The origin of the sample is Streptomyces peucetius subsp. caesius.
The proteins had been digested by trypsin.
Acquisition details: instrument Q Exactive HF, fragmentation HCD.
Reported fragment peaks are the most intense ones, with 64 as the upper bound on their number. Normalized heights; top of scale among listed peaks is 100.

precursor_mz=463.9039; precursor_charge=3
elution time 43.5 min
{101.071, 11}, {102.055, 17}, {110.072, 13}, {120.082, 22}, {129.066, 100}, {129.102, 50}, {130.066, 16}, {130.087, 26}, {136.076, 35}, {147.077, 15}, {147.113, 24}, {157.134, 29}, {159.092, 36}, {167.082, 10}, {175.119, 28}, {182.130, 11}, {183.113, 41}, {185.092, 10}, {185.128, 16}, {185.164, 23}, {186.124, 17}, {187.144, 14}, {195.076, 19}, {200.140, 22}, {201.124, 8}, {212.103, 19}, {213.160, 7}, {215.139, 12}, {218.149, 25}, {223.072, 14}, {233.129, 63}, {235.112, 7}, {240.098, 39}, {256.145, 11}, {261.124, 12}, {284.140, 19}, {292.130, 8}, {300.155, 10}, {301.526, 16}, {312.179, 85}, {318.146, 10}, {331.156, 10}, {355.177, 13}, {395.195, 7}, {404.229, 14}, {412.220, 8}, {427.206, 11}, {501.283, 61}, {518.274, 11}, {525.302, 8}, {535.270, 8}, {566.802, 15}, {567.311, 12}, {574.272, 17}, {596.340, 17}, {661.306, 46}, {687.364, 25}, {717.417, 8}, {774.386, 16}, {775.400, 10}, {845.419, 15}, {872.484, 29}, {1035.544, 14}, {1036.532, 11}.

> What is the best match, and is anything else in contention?
EQPYGKWPWAK (near certain)

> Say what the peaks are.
{"147.113": "y1", "218.149": "y2", "404.229": "y3", "501.283": "y4", "687.364": "y5", "872.484": "y7", "1035.544": "y8", "518.274": "y8^2+", "566.802": "y9^2+", "129.102": "y1-H2O", "130.087": "y1-NH3", "200.140": "y2-H2O", "201.124": "y2-NH3", "240.098": "b2-H2O", "102.055": "a1", "318.146": "int PYG", "355.177": "int PWA", "535.270": "int YGKW", "101.071": "immonium Q", "136.076": "immonium Y", "159.092": "immonium W"}
Looks chimeric with: QVTTLALSFDHR, charge 3, m/z 463.25; its peaks: y1 175.119, y2 312.179, y3 427.206, y4 574.272, y5 661.306, y6 774.386